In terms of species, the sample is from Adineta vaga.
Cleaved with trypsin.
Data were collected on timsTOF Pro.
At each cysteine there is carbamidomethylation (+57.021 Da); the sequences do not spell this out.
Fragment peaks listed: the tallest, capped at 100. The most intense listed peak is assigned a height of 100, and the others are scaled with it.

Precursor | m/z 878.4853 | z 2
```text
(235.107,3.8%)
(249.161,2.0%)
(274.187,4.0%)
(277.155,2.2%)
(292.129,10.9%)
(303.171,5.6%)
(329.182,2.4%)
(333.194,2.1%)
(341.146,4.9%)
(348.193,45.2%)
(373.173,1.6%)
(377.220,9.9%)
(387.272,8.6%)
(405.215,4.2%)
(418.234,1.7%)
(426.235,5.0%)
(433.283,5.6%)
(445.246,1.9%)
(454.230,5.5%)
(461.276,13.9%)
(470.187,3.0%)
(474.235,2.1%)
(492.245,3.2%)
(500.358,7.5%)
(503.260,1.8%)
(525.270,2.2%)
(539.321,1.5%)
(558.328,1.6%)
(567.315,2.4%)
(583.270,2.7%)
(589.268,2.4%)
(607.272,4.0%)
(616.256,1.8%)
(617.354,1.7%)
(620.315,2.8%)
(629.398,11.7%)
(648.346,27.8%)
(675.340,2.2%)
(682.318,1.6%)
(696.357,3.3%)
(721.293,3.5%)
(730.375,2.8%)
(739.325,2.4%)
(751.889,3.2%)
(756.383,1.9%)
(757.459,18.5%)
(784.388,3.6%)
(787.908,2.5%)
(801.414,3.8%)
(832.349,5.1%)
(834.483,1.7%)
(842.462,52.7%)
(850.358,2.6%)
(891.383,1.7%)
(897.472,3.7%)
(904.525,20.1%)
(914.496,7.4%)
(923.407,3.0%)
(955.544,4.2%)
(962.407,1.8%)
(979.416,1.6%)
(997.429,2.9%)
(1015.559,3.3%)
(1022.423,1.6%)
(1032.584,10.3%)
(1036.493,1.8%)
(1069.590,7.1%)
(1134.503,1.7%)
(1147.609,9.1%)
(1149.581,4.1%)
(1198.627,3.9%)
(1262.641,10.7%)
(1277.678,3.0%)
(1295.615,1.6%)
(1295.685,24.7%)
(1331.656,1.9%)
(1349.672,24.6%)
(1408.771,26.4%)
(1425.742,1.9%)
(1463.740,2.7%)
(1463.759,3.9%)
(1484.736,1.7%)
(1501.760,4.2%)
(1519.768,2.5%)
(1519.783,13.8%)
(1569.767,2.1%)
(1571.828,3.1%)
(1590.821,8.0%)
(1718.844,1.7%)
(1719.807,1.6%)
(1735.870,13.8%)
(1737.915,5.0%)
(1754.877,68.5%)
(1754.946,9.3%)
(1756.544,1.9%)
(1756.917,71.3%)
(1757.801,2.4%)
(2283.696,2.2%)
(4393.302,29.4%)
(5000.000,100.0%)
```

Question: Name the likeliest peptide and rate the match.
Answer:
1. ALYLPENIPQEDILK (99%)

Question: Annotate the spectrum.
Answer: 842.462 y(7); 348.193 b(3); 648.346 y(11)^2; 1408.771 y(12); 1295.685 y(11); 461.276 b(4); 914.496 b(8); 1069.590 y(9); 433.283 a(4); 454.230 LPEN internal; 341.146 PEN internal; 955.544 y(8); 1198.627 y(10); 801.414 b(7); 897.472 b(8)-17; 784.388 b(7)-17; 696.357 PQEDIL internal; 1571.828 y(13); 470.187 PQED internal; 1277.678 y(11)-18; 583.270 PQEDI internal; 617.354 y(5); 558.328 b(5)

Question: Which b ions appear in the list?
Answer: b3, b4, b5, b7 and b8.

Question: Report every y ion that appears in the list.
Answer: y5, y7, y8, y9, y10, y11, y12 and y13.